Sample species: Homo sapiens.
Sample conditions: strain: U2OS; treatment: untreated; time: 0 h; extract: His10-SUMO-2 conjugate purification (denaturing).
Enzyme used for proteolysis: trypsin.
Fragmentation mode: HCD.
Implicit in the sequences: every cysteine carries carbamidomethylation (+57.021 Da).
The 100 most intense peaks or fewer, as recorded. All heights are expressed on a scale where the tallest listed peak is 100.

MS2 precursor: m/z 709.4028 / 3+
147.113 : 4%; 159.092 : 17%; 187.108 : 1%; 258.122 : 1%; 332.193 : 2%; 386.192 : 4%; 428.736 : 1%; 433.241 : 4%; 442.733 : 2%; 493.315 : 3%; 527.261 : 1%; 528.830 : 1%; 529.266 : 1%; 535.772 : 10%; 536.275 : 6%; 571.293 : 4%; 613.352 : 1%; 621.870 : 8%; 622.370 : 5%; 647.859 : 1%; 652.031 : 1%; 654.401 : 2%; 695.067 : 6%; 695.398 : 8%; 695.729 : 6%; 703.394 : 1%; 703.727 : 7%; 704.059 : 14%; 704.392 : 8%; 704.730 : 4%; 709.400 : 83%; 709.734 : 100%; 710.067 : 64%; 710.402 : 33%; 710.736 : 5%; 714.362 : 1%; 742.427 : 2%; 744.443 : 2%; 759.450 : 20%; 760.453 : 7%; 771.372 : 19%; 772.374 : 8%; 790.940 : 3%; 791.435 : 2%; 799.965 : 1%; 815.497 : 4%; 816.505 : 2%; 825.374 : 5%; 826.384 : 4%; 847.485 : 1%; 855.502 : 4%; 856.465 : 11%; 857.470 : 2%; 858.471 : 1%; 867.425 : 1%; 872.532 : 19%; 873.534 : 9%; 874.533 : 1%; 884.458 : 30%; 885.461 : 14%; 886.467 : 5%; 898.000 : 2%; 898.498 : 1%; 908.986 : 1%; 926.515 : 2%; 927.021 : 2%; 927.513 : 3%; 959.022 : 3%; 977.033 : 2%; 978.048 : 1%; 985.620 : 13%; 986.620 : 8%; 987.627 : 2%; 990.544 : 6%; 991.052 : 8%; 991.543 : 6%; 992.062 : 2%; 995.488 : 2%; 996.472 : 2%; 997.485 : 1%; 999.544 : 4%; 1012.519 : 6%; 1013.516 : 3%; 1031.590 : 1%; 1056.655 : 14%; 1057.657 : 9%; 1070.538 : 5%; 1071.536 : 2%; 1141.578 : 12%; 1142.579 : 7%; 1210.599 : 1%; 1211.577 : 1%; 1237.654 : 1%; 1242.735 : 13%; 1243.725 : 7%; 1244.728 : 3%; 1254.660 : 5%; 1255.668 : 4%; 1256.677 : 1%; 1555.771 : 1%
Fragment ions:
| m/z | ion |
|---|---|
| 709.734 | prec+++ isotope |
| 709.400 | prec+++ |
| 710.067 | prec+++ 2nd isotope |
| 710.402 | prec+++ 3rd isotope |
| 884.458 | b8 |
| 759.450 | y7 |
| 872.532 | y8 |
| 771.372 | b7 |
| 159.092 | Imm-W |
| 885.461 | b8 isotope |
| 1056.655 | y10 |
| 704.059 | prec-NH3+++ isotope |
| 1242.735 | y11 |
| 985.620 | y9 |
| 1141.578 | b10 |
| 856.465 | a8 |
| 535.772 | b9++ |
| 1057.657 | y10 isotope |
| 873.534 | y8 isotope |
| 986.620 | y9 isotope |
| 621.870 | y11++ |
| 772.374 | b7 isotope |
| 704.392 | prec-NH3+++ 2nd isotope |
| 991.052 | b18++ isotope |
| 703.727 | prec-NH3+++ |
| 760.453 | y7 isotope |
| 1142.579 | b10 isotope |
| 990.544 | b18++ |
| 536.275 | b9++ isotope |
| 1254.660 | b11 |
| 622.370 | y11++ isotope |
| 1070.538 | b9 |
| 886.467 | b8 2nd isotope |
| 855.502 | y8-NH3 |
| 571.293 | b10++ |
| 147.113 | y1 |
| 386.192 | b7++ |
| 1255.668 | b11 isotope |
| 704.730 | prec-NH3+++ 3rd isotope |
| 433.241 | y4 |
| 790.940 | b14++ |
| 493.315 | y9++ |
| 332.193 | y3 |
| 977.033 | y18-NH3++ |
| 742.427 | y7-NH3 |
| 1071.536 | b9 isotope |
| 926.515 | b17++ |
| 791.435 | b14++ isotope |
| 442.733 | b8++ |
| 857.470 | a8 isotope |
| 987.627 | y9 2nd isotope |
| 927.021 | b17++ isotope |
| 898.000 | b16++ |
| 703.394 | prec-H2O+++ |
| 528.830 | y10++ |
| 1256.677 | b11 2nd isotope |
| 874.533 | y8 2nd isotope |
| 258.122 | int WA |
| 898.498 | b16++ isotope |
| 867.425 | b8-NH3 |
| 714.362 | b6 |
| 527.261 | b9-NH3++ |
| 847.485 | b15++ |
| 613.352 | y11-NH3++ |
| 858.471 | a8 2nd isotope |
Leading candidate: (+43.01)-LRSEGQGIWALLGRITGQK
Match probability: 99%
PTMs: carbamylation on the N-terminus
Molecular formula: C93H156N30O27
Monoisotopic mass: 2125.1756 Da
Error: +5.1 ppm
Backbone bonds with an ion: 12 of 18
Protein's organism: Homo sapiens
Measured neutral mass: 2125.187 Da
Residues whose order the peaks leave open: L1-Q6, G13-R14